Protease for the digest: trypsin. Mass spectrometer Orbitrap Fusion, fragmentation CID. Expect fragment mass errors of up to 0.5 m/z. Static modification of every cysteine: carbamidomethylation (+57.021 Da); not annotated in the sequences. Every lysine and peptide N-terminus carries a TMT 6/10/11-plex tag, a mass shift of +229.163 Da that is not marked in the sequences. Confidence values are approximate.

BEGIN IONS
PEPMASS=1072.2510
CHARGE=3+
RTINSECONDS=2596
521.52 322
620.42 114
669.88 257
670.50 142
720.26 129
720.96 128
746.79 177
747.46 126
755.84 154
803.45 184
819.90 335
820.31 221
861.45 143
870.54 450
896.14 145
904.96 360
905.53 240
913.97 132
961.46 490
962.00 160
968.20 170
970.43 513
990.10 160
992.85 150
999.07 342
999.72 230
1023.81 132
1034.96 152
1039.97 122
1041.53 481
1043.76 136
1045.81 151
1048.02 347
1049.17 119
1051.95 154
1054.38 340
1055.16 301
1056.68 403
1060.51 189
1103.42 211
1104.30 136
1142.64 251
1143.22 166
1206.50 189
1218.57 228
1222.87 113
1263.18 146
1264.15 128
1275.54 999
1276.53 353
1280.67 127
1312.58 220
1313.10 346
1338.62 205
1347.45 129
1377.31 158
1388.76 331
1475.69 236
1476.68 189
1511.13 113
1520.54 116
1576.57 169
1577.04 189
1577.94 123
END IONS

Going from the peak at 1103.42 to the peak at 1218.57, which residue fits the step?
The step is 115.15; aspartate (D) has residue mass 115.03 and matches it.

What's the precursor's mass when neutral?
Neutral mass = 3 × (m/z − 1.00728) = 3213.731 Da.

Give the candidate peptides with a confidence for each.
  KLPEDTPVTAQTSIGDNGEIVESTVR (prob. 99%)

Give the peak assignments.
1275.54 y12; 970.43 b14(2+); 1041.53 b5; 870.54 b12(2+); 1056.68 b16(2+); 904.96 b13-18(2+); 1276.53 y12 13C; 1313.10 b21(2+); 999.07 b15(2+); 819.90 b11(2+); 1388.76 y13; 521.52 b5(2+); 669.88 b8(2+); 1142.64 b6; 1475.69 y14; 1218.57 y11; 1103.42 y10; 1338.62 b8; 1476.68 y14 13C; 1206.50 b19(2+); 803.45 y7; 990.10 b15-18(2+); 1377.31 b22(2+); 755.84 b10(2+); 1263.18 b20(2+); 1104.30 y10 13C; 913.97 b13(2+); 620.42 b7(2+)